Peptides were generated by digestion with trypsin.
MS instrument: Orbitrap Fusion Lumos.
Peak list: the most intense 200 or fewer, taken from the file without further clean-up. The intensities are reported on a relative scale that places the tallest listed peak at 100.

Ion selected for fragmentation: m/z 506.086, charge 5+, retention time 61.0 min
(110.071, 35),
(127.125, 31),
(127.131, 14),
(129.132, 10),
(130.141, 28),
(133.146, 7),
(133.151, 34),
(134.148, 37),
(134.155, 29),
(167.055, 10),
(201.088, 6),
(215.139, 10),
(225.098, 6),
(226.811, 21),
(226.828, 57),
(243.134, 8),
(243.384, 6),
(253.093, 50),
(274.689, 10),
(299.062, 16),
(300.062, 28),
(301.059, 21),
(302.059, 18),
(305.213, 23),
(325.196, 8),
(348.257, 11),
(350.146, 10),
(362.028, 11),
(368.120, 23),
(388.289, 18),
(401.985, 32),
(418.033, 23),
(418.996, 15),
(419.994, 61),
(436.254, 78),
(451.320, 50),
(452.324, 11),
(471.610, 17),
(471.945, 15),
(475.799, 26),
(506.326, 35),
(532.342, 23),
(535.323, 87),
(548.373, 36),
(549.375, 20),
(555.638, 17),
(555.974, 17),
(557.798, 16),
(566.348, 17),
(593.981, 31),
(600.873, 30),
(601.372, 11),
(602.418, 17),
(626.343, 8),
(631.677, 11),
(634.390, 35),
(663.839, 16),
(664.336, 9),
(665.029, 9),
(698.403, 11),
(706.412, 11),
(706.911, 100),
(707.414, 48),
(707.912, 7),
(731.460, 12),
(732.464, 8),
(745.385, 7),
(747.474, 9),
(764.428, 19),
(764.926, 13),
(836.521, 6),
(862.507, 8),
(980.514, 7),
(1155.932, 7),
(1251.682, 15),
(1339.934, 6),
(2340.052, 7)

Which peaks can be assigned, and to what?
- 451.320: y1 +K(+304.21)
- 475.799: y5++
- 532.342: y6++ +I
- 600.873: y7++ +H
- 706.911: y9++ +PD
- 471.610: y9+++
- 764.428: y10++ +D
- 555.638: y11+++ +H
- 593.981: y12+++ +D
- 631.677: y13+++ +L
- 436.254: b1 +(+304.21)-M
- 535.323: b2 +V
- 634.390: b3 +V
- 747.474: b4 +L
- 862.507: b5 +D
- 557.798: b7++ +HD
- 663.839: b9++ +PD
- 698.403: y9-NH3++
- 215.139: internal TL
- 225.098: internal DH-CO
- 243.134: internal IE
- 253.093: internal DH
- 350.146: internal HDP
- 368.120: internal DHD
- 110.071: immonium H
- 305.213: intact tag
- 127.125: tag reporter
- 127.131: tag reporter
- 129.132: tag reporter
- 130.141: tag reporter
- 133.146: tag reporter
- 133.151: tag reporter
- 134.148: tag reporter
- 134.155: tag reporter
- 452.324: y1 isotope
- 471.945: y9+++ isotope
- 555.974: y11+++ isotope
- 601.372: y7++ isotope
- 664.336: b9++ isotope
- 707.414: y9++ isotope
- 707.912: y9++ 2nd isotope
- 764.926: y10++ isotope

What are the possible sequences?
#1 (+304.21)-MVVLDHDPDHIETLRK(+304.21), 0.99

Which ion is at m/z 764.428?
m/z 764.428 is labelled y10++, which refers to the last 10 residues (DPDHIETLRK), charge 2+.

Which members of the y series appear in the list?
y1, y5, y6, y7, y9, y10, y11, y12 and y13.